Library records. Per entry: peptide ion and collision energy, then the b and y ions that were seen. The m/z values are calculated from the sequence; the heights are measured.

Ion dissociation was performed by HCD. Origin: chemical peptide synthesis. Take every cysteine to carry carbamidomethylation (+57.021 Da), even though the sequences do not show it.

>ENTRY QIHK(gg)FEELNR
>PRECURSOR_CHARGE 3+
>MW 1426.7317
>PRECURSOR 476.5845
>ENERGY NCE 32
m/e int Ion
175.119 0.23 y1+
242.150 0.03 b2+
289.162 0.40 y2+
379.209 0.17 b3+
402.246 0.81 y3+
404.203 0.03 y6++
525.272 0.07 y7++
531.289 1.00 y4+
593.802 0.28 y8++
650.344 0.04 y9++
660.331 0.83 y5+
807.400 0.60 y6+
1049.537 0.08 y7+

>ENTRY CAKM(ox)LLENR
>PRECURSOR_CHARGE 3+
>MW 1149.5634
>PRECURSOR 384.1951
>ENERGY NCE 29
m/e int Ion
175.119 0.27 y1+
232.075 0.07 b2+
254.106 0.07 b4++
289.162 0.42 y2+
310.648 0.05 b5++
360.170 0.20 b3+
418.204 1.00 y3+
460.255 0.02 y7++
507.205 0.17 b4+
531.289 0.35 y4+
620.289 0.21 b5+
644.373 0.11 y5+

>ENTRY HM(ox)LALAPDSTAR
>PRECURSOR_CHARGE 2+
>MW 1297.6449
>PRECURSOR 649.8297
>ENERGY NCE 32
m/e int Ion
175.119 0.08 y1+
246.156 0.01 y2+
285.102 0.48 b2+
347.204 0.01 y3+
398.186 0.10 b3+
434.236 0.28 y4+
469.223 0.14 b4+
549.263 0.01 y5+
582.307 0.07 b5+
646.315 0.44 y6+
653.344 0.10 b6+
717.353 0.43 y7+
830.437 0.41 y8+
865.424 0.01 b8+
901.474 0.54 y9+
1014.558 1.00 y10+
1161.593 0.14 y11+

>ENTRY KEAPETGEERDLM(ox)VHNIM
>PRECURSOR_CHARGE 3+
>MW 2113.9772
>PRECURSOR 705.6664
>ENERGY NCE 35
m/e int Ion
150.058 0.30 y1+
258.145 0.50 b2+
263.142 0.25 y2+
329.182 1.00 b3+
377.185 0.05 y3+
514.244 0.60 y4+
555.277 0.10 b5+
621.784 0.25 b11++
637.305 0.15 y10++
656.325 0.20 b6+
678.326 0.25 b12++
751.843 0.60 b13++
760.348 0.15 y6+
780.861 0.10 y13++
801.377 0.50 b14++
842.389 0.15 b8+
845.382 0.10 y14++
869.907 0.15 b15++
893.909 0.25 y15++
926.928 0.10 b16++
929.427 0.15 y16++
1273.603 0.20 y10+

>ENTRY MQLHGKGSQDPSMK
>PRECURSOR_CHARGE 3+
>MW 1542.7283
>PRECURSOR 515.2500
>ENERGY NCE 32
m/e int Ion
147.113 0.30 y1+
260.106 0.54 b2+
278.153 0.13 y2+
365.185 0.07 y3+
373.190 0.07 b3+
462.238 1.00 y4+
484.243 0.03 b9++
510.249 0.11 b4+
517.750 0.12 y10++
541.756 0.25 b10++
577.265 0.08 y5+
586.280 0.35 y11++
633.798 0.11 b12++
642.822 0.45 y12++
706.851 0.09 y13++
792.356 0.04 y7+
849.377 0.16 y8+
977.472 0.05 y9+
1034.494 0.14 y10+
1171.552 0.04 y11+

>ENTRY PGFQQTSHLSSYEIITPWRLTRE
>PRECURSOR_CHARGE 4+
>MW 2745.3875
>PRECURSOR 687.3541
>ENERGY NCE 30
m/e int Ion
148.060 0.13 y1+
155.081 0.20 b2+
302.150 0.07 b3+
430.208 0.07 b4+
442.206 0.53 b8++
498.749 0.20 b9++
542.265 0.17 b10++
585.781 0.03 b11++
586.333 0.07 y9++
642.875 0.20 y10++
667.690 0.13 y16+++
707.396 0.27 y11++
730.383 0.10 y18+++
731.833 0.10 b13++
746.347 0.07 b7+
773.069 0.10 y19+++
788.928 0.23 y12++
815.756 0.10 y20+++
832.444 0.50 y13++
864.778 0.20 y21+++
875.960 1.00 y14++
883.406 0.17 b8+
883.786 0.50 y22+++
932.502 0.43 y15++
1001.031 0.07 y16++
1044.547 0.03 y17++
1095.071 0.07 y18++
1159.100 0.07 y19++

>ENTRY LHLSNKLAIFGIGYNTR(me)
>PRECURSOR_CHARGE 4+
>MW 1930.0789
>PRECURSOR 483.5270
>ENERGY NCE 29
m/e int Ion
189.135 0.06 y1+
251.150 0.24 b2+
284.148 0.04 y4++
290.182 0.14 y2+
312.659 0.04 y5++
364.234 0.12 b3+
369.201 0.01 y6++
404.225 0.80 y3+
439.266 0.07 b8++
451.266 0.03 b4+
495.808 0.13 b9++
565.309 0.03 b5+
567.289 0.27 y4+
597.853 0.29 b11++
624.310 1.00 y5+
682.906 0.03 b13++
693.404 0.03 b6+
737.394 0.03 y6+
794.416 0.04 y7+
806.488 0.01 b7+
877.525 0.05 b8+
990.609 0.01 b9+
1194.699 0.03 b11+

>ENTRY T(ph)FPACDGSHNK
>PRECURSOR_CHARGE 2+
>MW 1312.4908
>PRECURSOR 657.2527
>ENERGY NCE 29
m/e int Ion
147.113 0.06 y1+
261.156 0.06 y2+
398.215 0.02 y3+
409.167 0.02 y7++
485.247 0.02 y4+
493.211 1.00 y9++
542.268 0.09 y5+
566.746 0.16 y10++
817.326 0.12 y7+
888.363 0.19 y8+
985.416 0.54 y9+
1132.484 0.07 y10+

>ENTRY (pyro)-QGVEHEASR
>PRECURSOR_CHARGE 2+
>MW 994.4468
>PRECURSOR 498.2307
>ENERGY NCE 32
m/e int Ion
169.061 0.02 b2+
175.119 0.20 y1+
262.151 0.18 y2+
268.129 0.10 b3+
300.148 0.97 y5++
333.188 0.54 y3+
364.670 0.25 y6++
397.172 0.03 b4+
414.204 0.07 y7++
442.715 0.04 y8++
462.231 1.00 y4+
534.231 0.34 b5+
599.290 0.66 y5+
663.273 0.22 b6+
728.332 0.19 y6+
734.310 0.11 b7+
821.342 0.04 b8+
827.401 0.01 y7+